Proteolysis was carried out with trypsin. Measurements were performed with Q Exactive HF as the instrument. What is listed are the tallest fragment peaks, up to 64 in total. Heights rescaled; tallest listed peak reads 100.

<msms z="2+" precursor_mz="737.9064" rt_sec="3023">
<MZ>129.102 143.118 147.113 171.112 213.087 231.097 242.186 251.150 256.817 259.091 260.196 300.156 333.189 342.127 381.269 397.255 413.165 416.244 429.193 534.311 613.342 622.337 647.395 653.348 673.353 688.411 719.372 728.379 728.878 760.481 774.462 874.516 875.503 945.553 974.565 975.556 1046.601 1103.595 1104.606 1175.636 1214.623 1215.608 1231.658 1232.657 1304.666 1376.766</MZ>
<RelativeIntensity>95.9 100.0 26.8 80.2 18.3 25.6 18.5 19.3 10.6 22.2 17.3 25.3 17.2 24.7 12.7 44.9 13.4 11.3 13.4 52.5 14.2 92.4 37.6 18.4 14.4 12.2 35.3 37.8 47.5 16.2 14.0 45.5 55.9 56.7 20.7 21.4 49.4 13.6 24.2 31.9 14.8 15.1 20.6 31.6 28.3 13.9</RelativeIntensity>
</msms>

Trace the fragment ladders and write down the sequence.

The precursor sits at m/z 737.9064 with charge 2+, so the neutral mass is 1473.798 Da.

The y-ion series, read from the C-terminus, with a start of 19.018 (water plus a proton):
y1 147.113: +128.095 = K
y2 260.196: +113.083 = L/I
y3 397.255: +137.059 = H
y4 534.311: +137.056 = H
y5 647.395: +113.084 = L/I
y6 760.481: +113.086 = L/I
y7 874.516: +114.035 = N
y8 945.553: +71.037 = A
y9 1046.601: +101.048 = T
y10 1175.636: +129.035 = E
What is left from the last y ion to MH+: 299.17 = a gap that may be L/I + W (this step gives no order)

b ladder from the N-terminus, baseline proton = 1.007:
b2 171.112: +170.105 = a gap that may be A + V, or G + L/I (this step gives no order)
b3 300.156: +129.044 = E
b4 429.193: +129.037 = E
b 1215.608: +786.415 = an unassigned stretch
Mass difference, last b ion to MH+ minus H2O: 241.19 = a gap that may be K + L/I (this step gives no order)

These singly charged ions give only part of the sequence: {170.105}EETANLLHHLK. I and L are not distinguished.

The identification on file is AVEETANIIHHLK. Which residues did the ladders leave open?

AV weighs 170.106, for the gap of 170.105.
The whole peptide comes to 1473.794 Da, against 1473.798 measured.

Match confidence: confident
Ion assignments: y1-H2O = 129.102; a2 = 143.118; y1 = 147.113; b2 = 171.112; internal ET-H2O = 213.087; internal ET = 231.097; y2-H2O = 242.186; internal IH = 251.150; internal EE = 259.091; y2 = 260.196; b3 = 300.156; y3 = 397.255; b4 = 429.193; y4 = 534.311; y5 = 647.395; y6 = 760.481; y7 = 874.516; y8 = 945.553; y9 = 1046.601; y10 = 1175.636; b11 = 1215.608